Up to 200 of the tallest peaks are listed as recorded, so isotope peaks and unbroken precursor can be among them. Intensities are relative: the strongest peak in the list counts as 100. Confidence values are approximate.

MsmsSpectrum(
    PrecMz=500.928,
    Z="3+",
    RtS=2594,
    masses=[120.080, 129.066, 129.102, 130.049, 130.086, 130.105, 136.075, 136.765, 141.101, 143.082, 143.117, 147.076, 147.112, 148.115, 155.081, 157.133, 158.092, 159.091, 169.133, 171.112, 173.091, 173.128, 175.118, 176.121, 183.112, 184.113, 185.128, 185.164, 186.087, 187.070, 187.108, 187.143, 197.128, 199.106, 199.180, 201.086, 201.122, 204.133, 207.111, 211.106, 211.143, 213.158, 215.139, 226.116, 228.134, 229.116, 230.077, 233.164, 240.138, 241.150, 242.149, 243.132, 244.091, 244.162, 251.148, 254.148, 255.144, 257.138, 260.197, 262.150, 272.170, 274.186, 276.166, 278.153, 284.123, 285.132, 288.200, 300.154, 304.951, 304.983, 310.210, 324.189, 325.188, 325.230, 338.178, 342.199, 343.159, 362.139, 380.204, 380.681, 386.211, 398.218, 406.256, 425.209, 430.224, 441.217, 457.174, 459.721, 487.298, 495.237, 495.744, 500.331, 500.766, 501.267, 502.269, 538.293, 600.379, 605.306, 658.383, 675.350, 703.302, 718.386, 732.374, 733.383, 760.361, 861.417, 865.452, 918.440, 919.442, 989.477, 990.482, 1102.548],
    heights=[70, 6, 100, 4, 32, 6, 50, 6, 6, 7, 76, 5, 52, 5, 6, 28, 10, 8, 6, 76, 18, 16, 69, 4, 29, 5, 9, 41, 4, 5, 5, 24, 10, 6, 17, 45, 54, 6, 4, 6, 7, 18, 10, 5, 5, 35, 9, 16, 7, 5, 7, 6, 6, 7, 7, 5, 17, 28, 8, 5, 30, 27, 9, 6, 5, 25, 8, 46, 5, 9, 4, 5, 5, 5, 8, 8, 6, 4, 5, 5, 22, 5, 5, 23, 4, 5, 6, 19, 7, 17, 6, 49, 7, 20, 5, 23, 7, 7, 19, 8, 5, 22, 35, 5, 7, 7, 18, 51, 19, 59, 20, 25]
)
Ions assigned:
175.118: y(1) +R
262.150: y(2) +S
425.209: y(3) +Y
538.293: y(4) +L
675.350: y(5) +H
338.178: y(5)²⁺
732.374: y(6) +G
861.417: y(7) +E
918.440: y(8) +G
459.721: y(8)²⁺
989.477: y(9) +A
495.237: y(9)²⁺
1102.548: y(10) +L
171.112: b(2) +VA
300.154: b(3) +E
158.092: y(1)-NH3
143.117: a(2)
242.149: int LAG
244.091: int GEG
324.189: int EVL-H2O
342.199: int EVL
136.075: Imm-Y
176.121: y(1) M+1
733.383: y(6) M+1
919.442: y(8) M+1
990.482: y(9) M+1
Shortlist:
#1 VAEVLAGEGHLYSR	confident
Modified residues: none | Chemical formula: C66H105N19O21 | Calculated monoisotopic mass: 1499.7732 Da | Intensity explained: 36% | Bonds covered: 12 of 13 | Protein: Fatty acid synthase (Fasn, P19096) | Observed mass: 1499.762 Da | Order not fixed by the main ion series: V1-A2

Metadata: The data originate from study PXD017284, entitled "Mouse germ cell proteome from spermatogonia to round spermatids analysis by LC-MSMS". The sample originates from Mus musculus. Experimental condition: material: male germ cells; fraction: fraction 3. Enzymatic digestion was performed using trypsin. Instrument and fragmentation method: Q Exactive HF, HCD.